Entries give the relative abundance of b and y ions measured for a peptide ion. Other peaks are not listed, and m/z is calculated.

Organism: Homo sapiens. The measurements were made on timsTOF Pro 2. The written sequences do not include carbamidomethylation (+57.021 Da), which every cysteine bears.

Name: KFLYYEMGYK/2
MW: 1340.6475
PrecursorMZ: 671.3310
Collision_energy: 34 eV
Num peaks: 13
276.171 34 b2
310.176 18 y2
367.198 28 y3
389.255 20 b3
498.238 100 y4
552.318 74 b4
627.281 31 y5
715.381 43 b5
790.344 31 y6
953.407 36 y7
1066.491 58 y8
1195.549 14 b9
1213.560 14 y9

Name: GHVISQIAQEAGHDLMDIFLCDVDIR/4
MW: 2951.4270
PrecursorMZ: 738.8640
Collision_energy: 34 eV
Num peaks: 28
288.203 59 y2
294.156 64 b3
368.211 54 b7(2+)
389.182 50 y6(2+)
403.230 74 y3
407.240 9 b4
445.724 41 y7(2+)
502.298 43 y4
519.258 25 y8(2+)
532.280 21 b10(2+)
617.325 75 y5
622.331 20 b6
664.839 32 b13(2+)
722.352 49 b14(2+)
735.415 43 b7
777.356 100 y6
778.894 26 b15(2+)
806.452 20 b8
890.440 52 y7
901.928 64 b17(2+)
934.510 85 b9
945.448 56 y16(2+)
958.470 43 b18(2+)
1032.004 8 b19(2+)
1037.508 54 y8
1134.590 9 b11
1396.660 8 y11
1509.744 8 y12

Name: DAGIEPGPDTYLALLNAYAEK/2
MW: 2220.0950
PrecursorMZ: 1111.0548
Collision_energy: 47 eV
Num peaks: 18
244.093 38 b3
347.193 75 y3
357.177 70 b4
486.219 88 b5
510.256 48 y4
581.293 15 y5
583.272 32 b6
640.294 15 b7
695.336 100 y6
808.420 33 y7
921.504 56 y8
953.421 55 b10
992.541 48 y9
1105.625 67 y10
1116.484 14 b11
1268.688 32 y11
1369.736 16 y12
1526.774 34 b15

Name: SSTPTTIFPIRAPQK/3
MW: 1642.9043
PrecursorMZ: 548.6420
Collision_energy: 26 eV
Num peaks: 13
276.119 54 b3
443.261 34 y4
478.787 32 y8(2+)
535.329 26 y9(2+)
585.853 31 y10(2+)
599.362 11 y5
636.377 59 y11(2+)
684.904 100 y12(2+)
712.446 14 y6
809.499 43 y7
835.420 12 b8
956.568 22 y8
1170.699 12 y10

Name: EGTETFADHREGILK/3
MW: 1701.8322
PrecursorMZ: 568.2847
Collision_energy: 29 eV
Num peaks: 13
426.756 100 y7(2+)
430.302 32 y4
484.270 32 y8(2+)
519.788 63 y9(2+)
559.345 33 y5
572.755 37 b10(2+)
593.322 36 y10(2+)
643.846 35 y11(2+)
708.367 55 y12(2+)
758.891 37 y13(2+)
852.505 35 y7
967.532 28 y8
1185.637 35 y10

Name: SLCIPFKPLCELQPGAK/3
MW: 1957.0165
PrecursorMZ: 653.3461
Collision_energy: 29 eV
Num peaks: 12
361.154 82 b3
372.224 92 y4
474.238 45 b4
613.367 56 y6
620.840 56 y11(2+)
742.900 73 y13(2+)
799.442 56 y14(2+)
870.944 17 b15(2+)
879.458 50 y15(2+)
902.440 15 y8
1015.524 80 y9
1112.577 100 y10